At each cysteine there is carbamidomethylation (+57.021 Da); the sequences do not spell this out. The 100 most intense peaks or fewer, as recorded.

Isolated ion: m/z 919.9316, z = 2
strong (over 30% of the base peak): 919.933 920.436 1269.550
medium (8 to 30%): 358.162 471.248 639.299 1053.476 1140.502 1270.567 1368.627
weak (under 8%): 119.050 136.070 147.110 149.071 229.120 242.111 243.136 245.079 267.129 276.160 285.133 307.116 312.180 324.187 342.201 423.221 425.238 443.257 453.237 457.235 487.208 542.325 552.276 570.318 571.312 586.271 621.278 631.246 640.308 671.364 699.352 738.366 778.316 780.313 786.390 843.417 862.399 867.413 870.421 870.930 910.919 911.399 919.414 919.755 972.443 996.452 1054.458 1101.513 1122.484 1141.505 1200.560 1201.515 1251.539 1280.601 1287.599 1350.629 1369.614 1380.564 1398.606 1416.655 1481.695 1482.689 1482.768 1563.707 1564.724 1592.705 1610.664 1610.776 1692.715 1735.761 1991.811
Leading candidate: IDELVESGEEVSEFEK [0.99]
Modified residues: none | Molecular formula: C79H123N17O33 | Calculated mass: 1837.8469 Da | Precursor mass error: +0.9 ppm | Share of listed intensity explained: 84% | Stretches of unproven order: I1-D2
Marked peaks: y2 at 276.160, y3 at 423.221, y4 at 552.276, y5 at 639.299, y6 at 738.366, y7 at 867.413, y8 at 996.452, y9 at 1053.476, y10 at 1140.502, y11 at 1269.550, y12 at 1368.627, y13 at 1481.695, y14 at 1610.776, b2 at 229.120, b3 at 358.162, b4 at 471.248, b5 at 570.318, b6 at 699.352, b7 at 786.390, b8 at 843.417, b9 at 972.443, b10 at 1101.513, b11 at 1200.560, b12 at 1287.599, b13 at 1416.655, b14 at 1563.707, b15 at 1692.715, y5-H2O at 621.278, y10-H2O at 1122.484, y11-H2O at 1251.539, y12-H2O at 1350.629, y14-H2O at 1592.705, b4-H2O at 453.237, b13-H2O at 1398.606, a6 at 671.364, p-H2O(2+) at 910.919, p-NH3(2+) at 911.399, p(2+) at 919.933, int(EL) at 243.136, int(DE) at 245.079, int(ELV) at 342.201, y5+i at 640.308, p(2+)+i at 920.436, y10+i at 1141.505, y13+i at 1482.689

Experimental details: Species: Arabidopsis thaliana. Enzyme used for proteolysis: trypsin. The mass spectrometer used for acquisition was TripleTOF 5600.